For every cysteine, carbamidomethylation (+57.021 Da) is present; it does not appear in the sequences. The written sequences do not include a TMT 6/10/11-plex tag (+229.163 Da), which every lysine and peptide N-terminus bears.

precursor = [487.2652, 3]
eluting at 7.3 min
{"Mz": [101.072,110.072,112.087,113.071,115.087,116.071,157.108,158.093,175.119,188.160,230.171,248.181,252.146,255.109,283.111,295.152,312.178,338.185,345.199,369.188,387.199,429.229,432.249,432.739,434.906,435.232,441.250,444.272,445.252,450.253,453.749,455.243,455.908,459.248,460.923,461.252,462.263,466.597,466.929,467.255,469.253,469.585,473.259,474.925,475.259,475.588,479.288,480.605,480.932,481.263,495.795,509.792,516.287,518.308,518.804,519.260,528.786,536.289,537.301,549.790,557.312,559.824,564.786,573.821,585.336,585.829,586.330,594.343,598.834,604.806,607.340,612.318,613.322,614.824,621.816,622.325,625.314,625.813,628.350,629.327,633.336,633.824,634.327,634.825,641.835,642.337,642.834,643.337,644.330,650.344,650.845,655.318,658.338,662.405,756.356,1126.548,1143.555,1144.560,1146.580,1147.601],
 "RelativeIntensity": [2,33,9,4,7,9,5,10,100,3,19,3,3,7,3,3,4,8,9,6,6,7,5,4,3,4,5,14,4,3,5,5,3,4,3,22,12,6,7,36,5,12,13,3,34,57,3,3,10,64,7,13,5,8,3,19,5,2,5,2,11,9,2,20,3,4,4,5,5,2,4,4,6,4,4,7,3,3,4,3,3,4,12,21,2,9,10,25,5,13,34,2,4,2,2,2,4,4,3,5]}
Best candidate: SSDRLERPDR
Assignment confidence: 99%
Modifications: only the fixed ones; Chemical formula: C56[13C]4H103N20[15N]O21; Calculated mass: 1458.7742 Da; Intensity explained: 36%; Cleavages seen: 7 of 9; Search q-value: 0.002; From protein: Eukaryotic translation initiation factor 4 gamma 1 (EIF4G1, A0A8V0Z8Y0); Precursor neutral mass: 1458.774 Da; Residues whose order the peaks leave open: S1-S2, L5-E6
Assigned peaks: 175.119 y1; 387.199 y3; 528.786 y8²⁺; 519.260 b3; 338.185 b4²⁺; 459.248 b6²⁺; 537.301 b7²⁺; 585.829 b8²⁺; 643.337 b9²⁺; 157.108 y1-H2O; 158.093 y1-NH3; 369.188 y3-H2O; 655.318 y5-NH3; 462.263 y7-H2O²⁺; 1126.548 y9-NH3; 658.338 b4-NH3; 634.327 b9-H2O²⁺; 634.825 b9-NH3²⁺; 481.263 precursor-H2O³⁺; 112.087 Imm-R-NH3; 230.171 tag ion; 586.330 b8²⁺ M+1

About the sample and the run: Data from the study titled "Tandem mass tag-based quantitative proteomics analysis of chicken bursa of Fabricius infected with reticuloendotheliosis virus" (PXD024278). The sample was prepared from Gallus gallus. Recorded for this sample: strain: specific-pathogen-free chicken; material: bursa of Fabricius; fraction: 5. The peptides result from digestion with trypsin. The fragmentation method was HCD, and the measurements were made on Q Exactive Plus.